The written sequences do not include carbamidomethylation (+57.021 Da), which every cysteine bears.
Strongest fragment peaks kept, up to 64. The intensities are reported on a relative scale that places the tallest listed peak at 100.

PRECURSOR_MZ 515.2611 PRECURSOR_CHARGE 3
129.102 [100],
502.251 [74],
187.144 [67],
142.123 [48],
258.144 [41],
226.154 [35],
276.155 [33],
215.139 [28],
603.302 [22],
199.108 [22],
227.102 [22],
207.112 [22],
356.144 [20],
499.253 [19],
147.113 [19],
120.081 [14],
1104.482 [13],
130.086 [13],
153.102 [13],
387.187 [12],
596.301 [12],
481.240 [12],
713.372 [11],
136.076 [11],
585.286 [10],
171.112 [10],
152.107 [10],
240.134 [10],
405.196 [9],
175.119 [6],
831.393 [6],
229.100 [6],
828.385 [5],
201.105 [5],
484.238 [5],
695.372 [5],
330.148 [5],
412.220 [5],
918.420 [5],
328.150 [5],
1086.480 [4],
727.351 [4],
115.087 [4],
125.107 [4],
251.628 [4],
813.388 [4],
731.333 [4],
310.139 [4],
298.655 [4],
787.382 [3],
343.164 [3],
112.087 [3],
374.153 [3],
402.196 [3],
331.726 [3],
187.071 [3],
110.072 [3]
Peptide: ITPKGESPMTPEEK
ID confidence: confident
Share of listed intensity explained: 78%
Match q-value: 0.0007
Neutral mass: 1542.761 Da
Fragment annotation:
* 129.10 = y1-H2O
* 502.25 = y4
* 187.14 = a2
* 258.14 = y2-H2O
* 226.15 = PK internal
* 276.16 = y2
* 215.14 = b2
* 603.30 = y5
* 199.11 = TP internal
* 227.10 = PE internal
* 356.14 = PEE internal
* 499.25 = PKGES internal
* 147.11 = y1
* 1104.48 = y10
* 130.09 = y1-NH3
* 387.19 = y3-H2O
* 596.30 = PKGESP internal
* 713.37 = b7
* 585.29 = y5-H2O
* 171.11 = TP-CO internal
* 405.20 = y3
* 831.39 = y7
* 229.10 = PM internal
* 201.11 = PM-CO internal
* 484.24 = y4-H2O
* 695.37 = b7-H2O
* 330.15 = PMT internal
* 412.22 = PKGE internal
* 918.42 = y8
* 328.15 = TPE internal
* 1086.48 = y10-H2O
* 251.63 = y4++
* 813.39 = y7-H2O
* 310.14 = TPE-H2O internal
* 402.20 = KGES internal
* 187.07 = GE internal

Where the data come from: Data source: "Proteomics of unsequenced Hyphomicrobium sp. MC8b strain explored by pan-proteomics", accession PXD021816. Derived from Hyphomicrobium sp. MC8b. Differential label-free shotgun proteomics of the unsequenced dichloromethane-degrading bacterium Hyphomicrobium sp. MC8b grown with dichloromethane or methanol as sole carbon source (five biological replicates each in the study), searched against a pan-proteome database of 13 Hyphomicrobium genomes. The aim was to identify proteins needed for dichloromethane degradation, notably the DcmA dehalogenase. Experimental condition: strain: MC8b; material: cells; medium: mineral minimal medium; time: exponential phase; genome: PRJEB40967. Digested with trypsin. The mass spectrometer was Q Exactive HF.